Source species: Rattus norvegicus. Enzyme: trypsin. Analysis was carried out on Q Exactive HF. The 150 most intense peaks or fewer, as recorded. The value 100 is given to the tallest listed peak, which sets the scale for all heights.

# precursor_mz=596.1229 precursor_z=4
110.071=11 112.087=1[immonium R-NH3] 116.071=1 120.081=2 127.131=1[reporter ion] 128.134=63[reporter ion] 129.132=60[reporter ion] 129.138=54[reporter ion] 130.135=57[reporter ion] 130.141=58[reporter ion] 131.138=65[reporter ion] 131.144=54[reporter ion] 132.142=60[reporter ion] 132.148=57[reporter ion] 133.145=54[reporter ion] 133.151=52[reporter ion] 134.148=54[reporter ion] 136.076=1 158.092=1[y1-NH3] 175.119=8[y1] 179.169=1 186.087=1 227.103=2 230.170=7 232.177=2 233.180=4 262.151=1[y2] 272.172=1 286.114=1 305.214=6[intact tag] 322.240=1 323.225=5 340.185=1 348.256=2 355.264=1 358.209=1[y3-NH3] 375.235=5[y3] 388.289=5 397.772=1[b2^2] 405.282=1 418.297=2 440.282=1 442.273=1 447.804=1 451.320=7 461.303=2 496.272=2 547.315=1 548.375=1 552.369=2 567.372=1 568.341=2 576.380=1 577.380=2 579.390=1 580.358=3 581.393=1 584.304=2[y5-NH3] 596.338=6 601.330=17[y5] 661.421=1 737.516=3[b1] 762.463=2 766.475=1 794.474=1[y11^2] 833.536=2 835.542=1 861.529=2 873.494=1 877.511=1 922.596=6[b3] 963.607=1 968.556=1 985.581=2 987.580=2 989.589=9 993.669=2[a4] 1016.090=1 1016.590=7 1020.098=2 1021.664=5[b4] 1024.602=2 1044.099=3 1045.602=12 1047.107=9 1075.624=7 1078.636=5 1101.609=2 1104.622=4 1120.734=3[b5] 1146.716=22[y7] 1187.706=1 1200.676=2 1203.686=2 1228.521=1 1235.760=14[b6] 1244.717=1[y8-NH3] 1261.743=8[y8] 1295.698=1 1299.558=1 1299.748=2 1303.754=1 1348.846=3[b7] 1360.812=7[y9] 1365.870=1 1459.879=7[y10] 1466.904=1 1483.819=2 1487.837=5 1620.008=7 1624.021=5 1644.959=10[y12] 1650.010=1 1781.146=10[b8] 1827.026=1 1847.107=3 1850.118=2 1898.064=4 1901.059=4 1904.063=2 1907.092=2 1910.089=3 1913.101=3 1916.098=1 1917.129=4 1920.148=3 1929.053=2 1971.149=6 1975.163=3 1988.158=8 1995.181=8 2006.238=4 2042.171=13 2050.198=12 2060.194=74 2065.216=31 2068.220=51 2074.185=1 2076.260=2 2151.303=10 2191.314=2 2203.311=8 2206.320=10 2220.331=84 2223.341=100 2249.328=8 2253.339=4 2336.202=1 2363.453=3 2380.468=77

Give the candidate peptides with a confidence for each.
  [TMTpro]-K[TMTpro]GQVVDLK[TMTpro]PELSR	99%